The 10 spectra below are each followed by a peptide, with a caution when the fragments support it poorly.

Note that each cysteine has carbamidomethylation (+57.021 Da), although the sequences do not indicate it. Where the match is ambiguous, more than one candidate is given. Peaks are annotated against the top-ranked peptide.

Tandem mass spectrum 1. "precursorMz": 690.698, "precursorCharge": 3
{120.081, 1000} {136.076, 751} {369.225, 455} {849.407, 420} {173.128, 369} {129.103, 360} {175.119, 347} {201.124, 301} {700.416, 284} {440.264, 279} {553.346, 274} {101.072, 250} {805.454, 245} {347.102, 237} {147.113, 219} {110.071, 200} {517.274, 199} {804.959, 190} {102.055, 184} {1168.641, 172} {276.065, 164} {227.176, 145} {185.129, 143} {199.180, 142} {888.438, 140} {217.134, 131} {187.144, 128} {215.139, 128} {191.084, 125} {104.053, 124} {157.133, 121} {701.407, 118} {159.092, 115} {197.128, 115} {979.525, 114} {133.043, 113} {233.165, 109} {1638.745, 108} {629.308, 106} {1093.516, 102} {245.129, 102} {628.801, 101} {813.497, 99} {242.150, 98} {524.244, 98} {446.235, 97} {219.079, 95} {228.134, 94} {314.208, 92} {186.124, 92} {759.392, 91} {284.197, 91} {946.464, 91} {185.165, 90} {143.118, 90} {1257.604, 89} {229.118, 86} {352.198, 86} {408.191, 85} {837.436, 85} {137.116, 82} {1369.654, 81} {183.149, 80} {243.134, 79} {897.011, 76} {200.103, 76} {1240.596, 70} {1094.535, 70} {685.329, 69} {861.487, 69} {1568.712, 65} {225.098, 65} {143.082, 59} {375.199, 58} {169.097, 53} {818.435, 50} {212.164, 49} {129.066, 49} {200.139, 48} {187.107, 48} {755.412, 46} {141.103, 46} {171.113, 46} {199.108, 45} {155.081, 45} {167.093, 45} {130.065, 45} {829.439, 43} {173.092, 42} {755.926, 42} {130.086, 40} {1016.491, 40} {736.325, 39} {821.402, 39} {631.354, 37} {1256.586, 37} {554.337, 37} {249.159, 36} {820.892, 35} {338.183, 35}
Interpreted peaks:
y1 +R 175.119
y3 +PP 369.225
y4 +A 440.264
y5 +I 553.346
y6 +F 700.416
y7 +L 813.497
b2 +SH 225.098
b3 +L 338.183
b5 +AD 524.244
b7 +PD 736.325
b8 +L 849.407
b9 +P 946.464
b10 +F 1093.516
b11 +Y 1256.586
b11++ 628.801
b12 +L 1369.654
y3-NH3 352.198
PFY internal 408.191
immonium H 110.071
immonium F 120.081
immonium Y 136.076
b11++ isotope 629.308
Leading candidate: SHLADPDLPFYLFIAPPR via the M+1 peak
Match confidence: 99%
PTMs: none
Bond coverage: 13 of 17
Neutral mass: 2069.072 Da (M+1 peak)

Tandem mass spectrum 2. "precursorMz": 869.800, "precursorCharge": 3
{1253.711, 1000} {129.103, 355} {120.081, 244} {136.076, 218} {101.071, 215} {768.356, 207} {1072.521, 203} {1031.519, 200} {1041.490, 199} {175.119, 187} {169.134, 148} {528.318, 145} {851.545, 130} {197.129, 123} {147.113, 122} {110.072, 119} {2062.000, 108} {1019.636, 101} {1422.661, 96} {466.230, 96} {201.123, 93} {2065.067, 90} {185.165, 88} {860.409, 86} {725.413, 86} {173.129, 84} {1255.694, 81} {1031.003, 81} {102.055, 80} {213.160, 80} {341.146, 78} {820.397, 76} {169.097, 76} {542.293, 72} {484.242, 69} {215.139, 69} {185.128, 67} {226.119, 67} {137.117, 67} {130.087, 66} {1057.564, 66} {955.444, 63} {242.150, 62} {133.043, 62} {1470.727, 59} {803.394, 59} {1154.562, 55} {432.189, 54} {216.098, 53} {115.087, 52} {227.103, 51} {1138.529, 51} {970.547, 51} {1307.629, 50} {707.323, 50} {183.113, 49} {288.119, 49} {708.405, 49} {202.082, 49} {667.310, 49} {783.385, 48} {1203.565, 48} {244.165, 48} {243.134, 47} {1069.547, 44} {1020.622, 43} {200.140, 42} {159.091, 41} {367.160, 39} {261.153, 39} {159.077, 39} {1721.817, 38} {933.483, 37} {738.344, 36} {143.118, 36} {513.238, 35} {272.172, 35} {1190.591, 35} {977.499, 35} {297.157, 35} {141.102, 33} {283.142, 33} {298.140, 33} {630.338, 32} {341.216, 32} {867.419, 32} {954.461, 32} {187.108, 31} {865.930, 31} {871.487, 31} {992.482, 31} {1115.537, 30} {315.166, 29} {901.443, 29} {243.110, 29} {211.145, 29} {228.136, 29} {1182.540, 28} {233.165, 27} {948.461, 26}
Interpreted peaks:
y1 +K 147.113
y6 667.310
y7 +T 768.356
y8 +V 867.419
y9 +S 954.461
y10 +S 1041.490
y11 +L 1154.562
b2 +VL 213.160
b3 +Q 341.216
b5 +NS 542.293
b19++ 970.547
y1-H2O 129.103
y1-NH3 130.087
a2 185.165
immonium Q 101.071
immonium F 120.081
Leading candidate: VLQNSPAFSKPALVLSSVTSQGM(ox)TK via the M+1 peak
Match confidence: 90%
PTMs: oxidation on M23
Bond coverage: 10 of 24
Neutral mass: 2606.378 Da (M+1 peak)

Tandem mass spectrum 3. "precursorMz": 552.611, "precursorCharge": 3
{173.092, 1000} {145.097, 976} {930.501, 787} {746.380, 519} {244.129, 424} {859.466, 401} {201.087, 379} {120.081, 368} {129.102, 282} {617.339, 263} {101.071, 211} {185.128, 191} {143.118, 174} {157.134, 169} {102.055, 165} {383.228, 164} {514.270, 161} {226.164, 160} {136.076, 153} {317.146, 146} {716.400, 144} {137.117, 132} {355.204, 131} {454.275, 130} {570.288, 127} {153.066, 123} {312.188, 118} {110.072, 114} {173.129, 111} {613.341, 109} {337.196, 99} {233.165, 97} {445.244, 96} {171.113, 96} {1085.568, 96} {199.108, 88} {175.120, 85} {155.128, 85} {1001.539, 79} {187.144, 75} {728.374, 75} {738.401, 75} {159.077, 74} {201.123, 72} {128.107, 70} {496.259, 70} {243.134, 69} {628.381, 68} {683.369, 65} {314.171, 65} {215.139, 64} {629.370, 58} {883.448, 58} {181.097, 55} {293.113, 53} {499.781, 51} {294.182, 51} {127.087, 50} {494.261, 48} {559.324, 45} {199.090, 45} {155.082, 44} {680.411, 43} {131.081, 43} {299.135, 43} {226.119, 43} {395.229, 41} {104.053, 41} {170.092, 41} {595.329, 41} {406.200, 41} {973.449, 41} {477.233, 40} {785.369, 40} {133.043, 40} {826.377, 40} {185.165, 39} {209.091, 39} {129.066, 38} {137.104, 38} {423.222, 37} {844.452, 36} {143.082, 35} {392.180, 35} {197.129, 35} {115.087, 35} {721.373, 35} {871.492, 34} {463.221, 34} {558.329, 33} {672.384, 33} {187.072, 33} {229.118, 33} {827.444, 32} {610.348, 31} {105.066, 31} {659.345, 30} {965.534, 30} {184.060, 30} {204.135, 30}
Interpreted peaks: none made
Leading candidate: not identified
Neutral mass: 1654.811 Da

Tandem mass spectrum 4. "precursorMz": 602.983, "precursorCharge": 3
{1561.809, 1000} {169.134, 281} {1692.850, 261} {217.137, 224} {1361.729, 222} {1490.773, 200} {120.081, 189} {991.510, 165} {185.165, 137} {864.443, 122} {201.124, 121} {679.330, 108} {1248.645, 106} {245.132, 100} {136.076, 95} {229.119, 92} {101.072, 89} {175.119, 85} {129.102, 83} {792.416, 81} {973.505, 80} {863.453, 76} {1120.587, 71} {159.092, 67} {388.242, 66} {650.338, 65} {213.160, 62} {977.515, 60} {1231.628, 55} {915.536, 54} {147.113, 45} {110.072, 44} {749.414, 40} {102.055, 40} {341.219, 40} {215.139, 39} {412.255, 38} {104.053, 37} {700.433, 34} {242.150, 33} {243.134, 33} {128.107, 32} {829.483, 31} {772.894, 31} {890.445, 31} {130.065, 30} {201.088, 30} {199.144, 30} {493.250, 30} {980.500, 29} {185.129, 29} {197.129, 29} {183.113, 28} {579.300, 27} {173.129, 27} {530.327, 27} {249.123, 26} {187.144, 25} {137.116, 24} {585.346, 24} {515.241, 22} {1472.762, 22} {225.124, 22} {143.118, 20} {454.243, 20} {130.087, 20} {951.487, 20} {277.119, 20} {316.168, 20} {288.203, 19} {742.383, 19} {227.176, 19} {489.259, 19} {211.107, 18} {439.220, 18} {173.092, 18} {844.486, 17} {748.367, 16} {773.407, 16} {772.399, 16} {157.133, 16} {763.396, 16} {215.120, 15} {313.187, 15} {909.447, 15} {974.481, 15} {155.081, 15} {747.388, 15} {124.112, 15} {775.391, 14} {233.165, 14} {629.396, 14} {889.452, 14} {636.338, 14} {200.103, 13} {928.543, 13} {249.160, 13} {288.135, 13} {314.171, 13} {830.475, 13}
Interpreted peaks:
y1 +R 175.119
y3 +GR 388.242
y5 +FD 650.338
y8++ +SGI 454.243
y10 +NV 1120.587
y11 +Q 1248.645
y12 +L 1361.729
y13 +E 1490.773
y14 +A 1561.809
y15 +M 1692.850
b2 +LM 245.132
b3 +A 316.168
y4-H2O++ 243.134
y8-NH3 890.445
y11-NH3 1231.628
y13-H2O 1472.762
y14-H2O++ 772.399
y14-NH3++ 772.894
a2 217.137
AE-CO internal 173.092
AE internal 201.088
LQ internal 242.150
AEL internal 314.171
immonium Q 101.072
immonium E 102.055
immonium M 104.053
immonium F 120.081
Leading candidate: LMAELQNVSGIFDGRR via the M+1 peak
Match confidence: 99%
PTMs: none
Bond coverage: 10 of 15
Neutral mass: 1805.927 Da (M+1 peak)

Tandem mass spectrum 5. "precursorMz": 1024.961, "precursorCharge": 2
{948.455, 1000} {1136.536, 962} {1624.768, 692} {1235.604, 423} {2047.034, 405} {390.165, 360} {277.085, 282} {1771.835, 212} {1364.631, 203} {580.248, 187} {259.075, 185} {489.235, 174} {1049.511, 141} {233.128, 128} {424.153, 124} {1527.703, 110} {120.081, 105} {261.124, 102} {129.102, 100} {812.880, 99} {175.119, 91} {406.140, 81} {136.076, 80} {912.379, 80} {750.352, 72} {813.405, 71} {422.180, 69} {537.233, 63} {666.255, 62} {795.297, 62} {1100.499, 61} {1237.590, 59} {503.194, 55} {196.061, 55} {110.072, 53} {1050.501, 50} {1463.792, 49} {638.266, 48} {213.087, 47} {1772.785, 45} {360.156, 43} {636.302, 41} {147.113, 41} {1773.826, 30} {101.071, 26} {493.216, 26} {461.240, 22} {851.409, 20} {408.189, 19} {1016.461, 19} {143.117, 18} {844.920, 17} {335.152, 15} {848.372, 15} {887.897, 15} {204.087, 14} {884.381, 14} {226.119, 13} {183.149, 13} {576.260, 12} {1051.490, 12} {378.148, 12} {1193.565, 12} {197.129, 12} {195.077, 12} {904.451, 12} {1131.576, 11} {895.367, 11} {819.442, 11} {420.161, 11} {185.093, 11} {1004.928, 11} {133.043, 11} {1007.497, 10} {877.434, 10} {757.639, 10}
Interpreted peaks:
y1 +R 175.119
y2 +C 335.152
y3 +S 422.180
y4 +A 493.216
y5 +S 580.248
y7 +GI 750.352
y8 +T 851.409
y9 +P 948.455
y10 +T 1049.511
y11 +S 1136.536
y12 +V 1235.604
y13 +E 1364.631
y14 +Y 1527.703
y15 +P 1624.768
y15++ 812.880
y16 +F 1771.835
b2 +EM(ox) 277.085
b3 +F 424.153
b7 912.379
b2-CH4SO 213.087
b2-H2O 259.075
b3-CH4SO 360.156
b3-H2O 406.140
b4-H2O 503.194
b5-H2O 666.255
b6-H2O 795.297
a7 884.381
PY-CO internal 233.128
PY internal 261.124
PYE internal 390.165
FPY internal 408.189
PYEV internal 489.235
FPYE internal 537.233
immonium F 120.081
immonium C(cam) 133.043
immonium Y 136.076
Leading candidate: EM(ox)FPYEVSTPTGISASCR via the M+1 peak
Match confidence: 99%
PTMs: oxidation on M2
Bond coverage: 15 of 17
Neutral mass: 2047.907 Da (M+1 peak)

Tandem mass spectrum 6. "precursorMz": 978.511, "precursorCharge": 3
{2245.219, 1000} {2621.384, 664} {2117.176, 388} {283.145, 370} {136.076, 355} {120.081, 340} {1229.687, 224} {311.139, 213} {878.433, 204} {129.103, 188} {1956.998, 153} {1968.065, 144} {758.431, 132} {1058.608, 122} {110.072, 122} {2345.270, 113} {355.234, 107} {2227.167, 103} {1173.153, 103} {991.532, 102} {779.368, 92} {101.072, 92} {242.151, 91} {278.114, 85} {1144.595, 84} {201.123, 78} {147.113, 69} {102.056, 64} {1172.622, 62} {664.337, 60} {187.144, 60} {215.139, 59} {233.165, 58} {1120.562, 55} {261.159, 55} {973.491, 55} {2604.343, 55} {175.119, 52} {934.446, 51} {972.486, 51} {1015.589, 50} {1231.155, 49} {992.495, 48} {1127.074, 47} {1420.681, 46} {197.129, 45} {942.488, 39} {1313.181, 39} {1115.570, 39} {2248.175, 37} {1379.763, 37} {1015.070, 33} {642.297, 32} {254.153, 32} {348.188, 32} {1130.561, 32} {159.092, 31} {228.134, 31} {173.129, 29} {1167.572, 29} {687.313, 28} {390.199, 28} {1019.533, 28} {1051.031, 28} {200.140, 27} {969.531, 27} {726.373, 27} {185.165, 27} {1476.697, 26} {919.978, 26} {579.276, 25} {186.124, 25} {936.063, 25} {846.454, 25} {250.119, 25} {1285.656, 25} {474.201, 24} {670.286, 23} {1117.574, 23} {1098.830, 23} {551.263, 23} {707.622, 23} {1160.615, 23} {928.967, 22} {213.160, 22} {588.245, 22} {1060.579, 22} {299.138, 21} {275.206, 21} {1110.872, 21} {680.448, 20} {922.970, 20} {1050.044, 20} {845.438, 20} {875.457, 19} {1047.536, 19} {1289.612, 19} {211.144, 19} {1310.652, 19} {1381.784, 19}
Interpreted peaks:
y1 +K 147.113
y2 +K 275.206
y19++ 1015.070
y21 +ES 2245.219
y24 +YNV 2621.384
b2 +FY 311.139
b3 +Y 474.201
b4 +N 588.245
b5 +V 687.313
y1-H2O 129.103
y24-NH3 2604.343
b5-NH3 670.286
a2 283.145
SL-CO internal 173.129
IV-CO internal 185.165
TI-CO internal 187.144
TI-H2O internal 197.129
SL internal 201.123
IV internal 213.160
TI internal 215.139
YN-CO internal 250.119
YN internal 278.114
immonium E 102.056
immonium F 120.081
immonium Y 136.076
Leading candidate: FYYNVESCGSLRPETIVLSALSGLKK via the M+2 peak
Match confidence: 90%
PTMs: only the fixed ones
Bond coverage: 7 of 25
Neutral mass: 2932.511 Da (M+2 peak)

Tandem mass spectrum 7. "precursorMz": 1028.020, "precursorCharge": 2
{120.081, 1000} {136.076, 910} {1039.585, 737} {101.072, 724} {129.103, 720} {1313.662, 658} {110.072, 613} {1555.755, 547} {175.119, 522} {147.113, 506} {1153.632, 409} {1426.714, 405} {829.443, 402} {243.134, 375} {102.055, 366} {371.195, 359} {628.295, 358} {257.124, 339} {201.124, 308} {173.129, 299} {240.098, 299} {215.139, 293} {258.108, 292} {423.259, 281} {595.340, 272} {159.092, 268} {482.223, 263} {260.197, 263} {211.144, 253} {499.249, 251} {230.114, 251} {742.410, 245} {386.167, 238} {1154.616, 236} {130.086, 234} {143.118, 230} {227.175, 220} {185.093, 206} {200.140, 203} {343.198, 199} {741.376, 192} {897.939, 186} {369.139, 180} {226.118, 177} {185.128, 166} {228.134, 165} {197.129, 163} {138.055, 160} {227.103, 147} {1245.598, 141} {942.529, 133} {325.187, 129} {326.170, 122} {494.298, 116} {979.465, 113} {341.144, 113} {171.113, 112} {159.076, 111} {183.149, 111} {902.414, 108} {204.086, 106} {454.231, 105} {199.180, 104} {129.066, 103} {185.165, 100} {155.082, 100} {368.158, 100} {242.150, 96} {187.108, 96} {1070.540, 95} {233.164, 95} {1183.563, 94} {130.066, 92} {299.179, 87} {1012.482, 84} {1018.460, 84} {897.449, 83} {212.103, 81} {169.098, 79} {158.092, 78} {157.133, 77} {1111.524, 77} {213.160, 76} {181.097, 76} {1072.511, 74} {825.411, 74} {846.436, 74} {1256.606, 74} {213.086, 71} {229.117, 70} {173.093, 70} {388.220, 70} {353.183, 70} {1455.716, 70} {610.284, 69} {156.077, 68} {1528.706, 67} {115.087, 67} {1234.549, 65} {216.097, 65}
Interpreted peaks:
y1 +K 147.113
y2 +I 260.197
y3 +Y 423.259
y4 +A 494.298
y5 +T 595.340
y6 +F 742.410
y7 +S 829.443
y8 +L 942.529
y9 +P 1039.585
y10 +N 1153.632
y11 +C 1313.662
y12 +L 1426.714
y13 +E 1555.755
b2 +LE 243.134
b3 +Q 371.195
b4 +Q 499.249
b5 +E 628.295
b6 +L 741.376
y1-H2O 129.103
y1-NH3 130.086
y15-H2O++ 897.449
y15-NH3++ 897.939
b3-H2O 353.183
b4-NH3 482.223
b5-H2O 610.284
a2 215.139
a3 343.198
TA-H2O internal 155.082
TA internal 173.093
LS-CO internal 173.129
PL-CO internal 183.149
LS internal 201.124
PL internal 211.144
NP internal 212.103
EQ-CO internal 230.114
EQ-H2O internal 240.098
QQ internal 257.124
EQ internal 258.108
NPL internal 325.187
EQQ-H2O internal 368.158
EQQ internal 386.167
immonium Q 101.072
immonium E 102.055
immonium F 120.081
immonium Y 136.076
Leading candidate: LEQQELCNPLSFTAYIK via the M+1 peak
Match confidence: 99%
PTMs: only the fixed ones
Bond coverage: 15 of 16
Neutral mass: 2054.025 Da (M+1 peak)

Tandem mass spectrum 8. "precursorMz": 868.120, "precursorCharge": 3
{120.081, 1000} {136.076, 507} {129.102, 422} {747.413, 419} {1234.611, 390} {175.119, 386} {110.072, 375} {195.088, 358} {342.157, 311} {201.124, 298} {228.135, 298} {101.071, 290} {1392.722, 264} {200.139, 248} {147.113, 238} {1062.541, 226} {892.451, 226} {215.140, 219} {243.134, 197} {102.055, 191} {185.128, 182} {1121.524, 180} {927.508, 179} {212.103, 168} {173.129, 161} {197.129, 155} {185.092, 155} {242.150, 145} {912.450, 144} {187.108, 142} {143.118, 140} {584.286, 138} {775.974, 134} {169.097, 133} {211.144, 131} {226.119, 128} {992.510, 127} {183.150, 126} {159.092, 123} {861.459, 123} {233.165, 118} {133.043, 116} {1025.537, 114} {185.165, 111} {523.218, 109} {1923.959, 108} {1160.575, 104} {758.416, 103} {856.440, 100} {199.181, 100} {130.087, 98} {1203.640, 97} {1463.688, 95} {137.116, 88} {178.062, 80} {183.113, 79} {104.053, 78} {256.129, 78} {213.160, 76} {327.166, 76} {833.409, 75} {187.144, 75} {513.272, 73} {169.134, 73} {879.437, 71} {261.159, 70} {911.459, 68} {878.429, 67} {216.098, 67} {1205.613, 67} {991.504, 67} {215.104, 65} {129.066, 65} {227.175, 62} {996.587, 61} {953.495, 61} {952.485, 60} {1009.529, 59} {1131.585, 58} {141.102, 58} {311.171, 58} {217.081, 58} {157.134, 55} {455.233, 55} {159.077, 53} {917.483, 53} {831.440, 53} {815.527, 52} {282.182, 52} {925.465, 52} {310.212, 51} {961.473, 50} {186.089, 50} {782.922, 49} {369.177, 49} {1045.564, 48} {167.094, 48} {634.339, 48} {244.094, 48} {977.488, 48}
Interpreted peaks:
y1 +R 175.119
y7 892.451
y9 +ND 1121.524
y10 +L 1234.611
y16++ 952.485
y20++ 1203.640
b2 +GH 195.088
b3 +F 342.157
b4 +L 455.233
b5 +E 584.286
b8 +LSQ 912.450
b9 +L 1025.537
b9++ 513.272
b11++ +LE 634.339
b17 1923.959
b17-H2O++ 953.495
a2 167.094
precursor-H2O+++ 861.459
immonium Q 101.071
immonium E 102.055
immonium H 110.072
immonium F 120.081
immonium Y 136.076
Leading candidate: GHFLELSQLLEVLNDSQYNPKR via the M+2 peak
Match confidence: 99%
PTMs: none
Bond coverage: 13 of 21
Neutral mass: 2601.338 Da (M+2 peak)

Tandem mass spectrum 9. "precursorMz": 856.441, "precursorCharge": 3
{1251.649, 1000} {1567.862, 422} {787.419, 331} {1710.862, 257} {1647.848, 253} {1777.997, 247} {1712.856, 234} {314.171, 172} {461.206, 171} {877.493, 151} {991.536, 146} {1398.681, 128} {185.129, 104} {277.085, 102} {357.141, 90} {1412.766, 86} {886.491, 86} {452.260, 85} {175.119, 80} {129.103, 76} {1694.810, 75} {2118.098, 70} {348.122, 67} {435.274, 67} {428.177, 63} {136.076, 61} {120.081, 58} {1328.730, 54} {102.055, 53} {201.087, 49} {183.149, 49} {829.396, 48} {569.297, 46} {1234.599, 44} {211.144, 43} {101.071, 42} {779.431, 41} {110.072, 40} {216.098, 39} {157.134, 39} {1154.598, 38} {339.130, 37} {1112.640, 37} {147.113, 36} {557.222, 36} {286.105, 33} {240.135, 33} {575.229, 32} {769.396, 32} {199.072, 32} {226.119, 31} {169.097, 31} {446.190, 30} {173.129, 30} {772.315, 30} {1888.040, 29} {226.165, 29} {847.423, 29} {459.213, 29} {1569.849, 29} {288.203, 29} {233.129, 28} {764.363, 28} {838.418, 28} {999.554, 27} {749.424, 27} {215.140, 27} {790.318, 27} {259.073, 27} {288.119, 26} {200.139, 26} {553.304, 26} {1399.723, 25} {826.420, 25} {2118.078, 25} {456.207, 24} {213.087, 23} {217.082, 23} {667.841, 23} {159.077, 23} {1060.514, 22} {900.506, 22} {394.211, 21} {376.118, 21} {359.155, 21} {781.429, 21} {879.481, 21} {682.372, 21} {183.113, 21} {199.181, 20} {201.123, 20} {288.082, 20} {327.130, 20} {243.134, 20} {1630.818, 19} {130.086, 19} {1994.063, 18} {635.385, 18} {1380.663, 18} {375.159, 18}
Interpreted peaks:
y2 +AK(+8) 226.165
y4 +PE 452.260
y5 +T 553.304
y7 +PH 787.419
y7++ 394.211
y8 +V 886.491
y9 +I 999.554
y10 +L 1112.640
y12 +SE 1328.730
y15 +PAA 1567.862
y17 +PL 1777.997
b2 +ES 217.082
b5 +SAA 446.190
b6 +E 575.229
b8 +SQ 790.318
y7-H2O 769.396
y18-H2O 1888.040
b2-H2O 199.072
b3-H2O 286.105
b4-H2O 357.141
b5-H2O 428.177
b6-H2O 557.222
b8-H2O 772.315
a1 102.055
PAA internal 240.135
AES internal 288.119
SAAE internal 359.155
PAASE internal 456.207
PAASEL internal 569.297
immonium Q 101.071
immonium H 110.072
Leading candidate: ESSAAESQPLPAASELIVPHTPEAK(+8)
Match confidence: 99%
PTMs: a heavy SILAC label on K25
Bond coverage: 13 of 24
Neutral mass: 2566.301 Da

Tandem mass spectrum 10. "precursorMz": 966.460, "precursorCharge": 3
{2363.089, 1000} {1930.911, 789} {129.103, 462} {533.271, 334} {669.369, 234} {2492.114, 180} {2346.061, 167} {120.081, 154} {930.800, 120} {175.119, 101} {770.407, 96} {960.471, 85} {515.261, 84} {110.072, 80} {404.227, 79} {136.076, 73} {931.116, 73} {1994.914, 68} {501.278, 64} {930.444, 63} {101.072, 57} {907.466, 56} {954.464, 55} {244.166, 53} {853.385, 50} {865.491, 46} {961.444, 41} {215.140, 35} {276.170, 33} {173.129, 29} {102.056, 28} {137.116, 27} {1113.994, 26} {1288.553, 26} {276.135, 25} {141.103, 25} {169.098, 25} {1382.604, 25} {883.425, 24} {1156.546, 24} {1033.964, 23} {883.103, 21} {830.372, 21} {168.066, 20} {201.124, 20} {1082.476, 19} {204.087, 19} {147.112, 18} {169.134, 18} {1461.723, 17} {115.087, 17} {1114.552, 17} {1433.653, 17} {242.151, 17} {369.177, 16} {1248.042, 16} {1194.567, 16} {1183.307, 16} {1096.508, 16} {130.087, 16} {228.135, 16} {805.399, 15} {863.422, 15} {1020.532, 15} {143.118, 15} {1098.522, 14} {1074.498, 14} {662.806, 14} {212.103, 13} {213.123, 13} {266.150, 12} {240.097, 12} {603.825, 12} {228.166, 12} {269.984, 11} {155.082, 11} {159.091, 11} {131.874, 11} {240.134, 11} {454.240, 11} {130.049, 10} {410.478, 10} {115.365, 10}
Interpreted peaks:
y1 +R 175.119
y2 +T 276.170
y5 +PGA 501.278
y7 +PA 669.369
y8 +T 770.407
y9 +H 907.466
y9++ 454.240
y19 1994.914
y23 2363.089
b3 +AGF 276.135
b4 +K 404.227
b5 +E 533.271
b21++ 1113.994
b24 +PAP 2492.114
y16-H2O++ 853.385
y23-NH3 2346.061
b5-H2O 515.261
b9-H2O 883.425
b10-H2O 954.464
a2 101.072
PA-CO internal 141.103
PG internal 155.082
PA internal 169.098
PAP internal 266.150
PAEA internal 369.177
immonium E 102.056
immonium H 110.072
immonium F 120.081
Leading candidate: AGFKEPAEAAEAEEMEQGLHTPAPGATR via the M+2 peak
Match confidence: 90%
PTMs: none
Bond coverage: 11 of 27
Neutral mass: 2896.358 Da (M+2 peak)

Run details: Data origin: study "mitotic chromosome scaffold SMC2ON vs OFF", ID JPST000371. This sample is of Gallus gallus origin. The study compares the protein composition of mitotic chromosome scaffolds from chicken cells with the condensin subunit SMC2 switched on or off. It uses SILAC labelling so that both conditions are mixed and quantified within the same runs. Digestion was done with trypsin. These spectra were measured on LTQ Orbitrap Velos.